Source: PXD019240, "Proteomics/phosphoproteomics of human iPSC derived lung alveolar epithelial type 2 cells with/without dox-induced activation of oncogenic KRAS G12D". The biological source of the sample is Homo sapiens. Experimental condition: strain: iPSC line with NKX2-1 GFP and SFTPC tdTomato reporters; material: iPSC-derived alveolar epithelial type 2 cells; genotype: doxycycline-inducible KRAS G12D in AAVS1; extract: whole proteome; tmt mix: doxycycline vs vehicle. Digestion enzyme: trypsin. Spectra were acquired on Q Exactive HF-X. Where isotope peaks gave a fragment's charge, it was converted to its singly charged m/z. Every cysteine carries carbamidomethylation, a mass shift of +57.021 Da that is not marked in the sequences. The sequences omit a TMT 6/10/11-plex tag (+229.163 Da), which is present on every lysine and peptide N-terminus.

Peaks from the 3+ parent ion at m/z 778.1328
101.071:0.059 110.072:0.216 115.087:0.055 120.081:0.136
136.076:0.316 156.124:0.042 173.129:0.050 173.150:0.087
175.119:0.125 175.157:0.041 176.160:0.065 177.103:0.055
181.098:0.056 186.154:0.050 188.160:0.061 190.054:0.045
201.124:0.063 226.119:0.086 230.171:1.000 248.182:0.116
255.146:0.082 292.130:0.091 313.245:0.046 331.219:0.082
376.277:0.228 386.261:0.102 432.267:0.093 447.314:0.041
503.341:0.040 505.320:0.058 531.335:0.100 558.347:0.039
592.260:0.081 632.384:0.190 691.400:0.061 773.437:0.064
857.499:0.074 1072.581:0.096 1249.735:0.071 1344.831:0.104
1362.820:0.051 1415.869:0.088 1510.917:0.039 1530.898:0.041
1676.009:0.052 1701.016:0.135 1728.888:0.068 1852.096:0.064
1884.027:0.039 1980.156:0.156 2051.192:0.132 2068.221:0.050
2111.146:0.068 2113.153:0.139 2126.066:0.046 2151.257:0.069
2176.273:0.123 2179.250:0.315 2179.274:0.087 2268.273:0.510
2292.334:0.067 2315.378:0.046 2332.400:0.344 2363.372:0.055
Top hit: TTVTPQIINSKWEK (prob. 0.99)
Mass error: -0.2 ppm; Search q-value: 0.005; From protein: Alpha-actinin-4 (ACTN4, O43707); Location: 612-625; Species: Homo sapiens; Precursor neutral mass: 2331.377 Da
Fragment assignments: 101.071 -> Imm-Q | 230.171 -> whole tag | 331.219 -> b1 | 376.277 -> y1 | 432.267 -> b2 | 503.341 -> a3 | 505.320 -> y2 | 531.335 -> b3 | 632.384 -> b4 | 691.400 -> y3 | 857.499 -> b6 | 1249.735 -> y6 | 1362.820 -> y7 | 1701.016 -> y10 | 2332.400 -> p